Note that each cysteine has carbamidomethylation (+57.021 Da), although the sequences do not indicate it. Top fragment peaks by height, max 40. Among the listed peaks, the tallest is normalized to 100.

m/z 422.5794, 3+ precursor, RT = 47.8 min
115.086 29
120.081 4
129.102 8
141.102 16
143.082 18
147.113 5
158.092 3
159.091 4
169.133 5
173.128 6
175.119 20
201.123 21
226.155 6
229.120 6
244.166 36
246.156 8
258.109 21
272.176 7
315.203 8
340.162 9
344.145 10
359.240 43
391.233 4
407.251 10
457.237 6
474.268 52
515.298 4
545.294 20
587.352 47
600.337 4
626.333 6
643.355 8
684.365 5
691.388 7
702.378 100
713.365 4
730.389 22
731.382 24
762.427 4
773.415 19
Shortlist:
1. RLHPAFQQLR, 85%
2. LSPPNIGEVLAR, 5%
More than one peptide fits the precursor and some of the fragments.
PTMs: none; Molecular formula: C57H92N20O13; Monoisotopic mass: 1264.7153 Da; Backbone bonds with an ion: 4 of 9; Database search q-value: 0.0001; Precursor neutral mass: 1264.716 Da; Residues whose order the peaks leave open: R1-H3, F6-L9
Explained peaks (first sequence): y_1 175.119 | b_3 407.251 | y_5 691.388 | imm(F) 120.081 | y_6 762.427 | y_1-NH3 158.092
Probable co-eluting peptide: AADLDLAR [z=2] - b_2 143.082 | y_2 246.156 | b_3 258.109 | y_3 359.240 | y_4 474.268 | y_5 587.352 | y_6 702.378 | y_7 773.415

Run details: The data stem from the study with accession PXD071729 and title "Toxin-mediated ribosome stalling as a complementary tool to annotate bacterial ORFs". Taxonomy: Mycobacterium tuberculosis H37Rv. For digestion, trypsin was used. Run on Orbitrap Eclipse.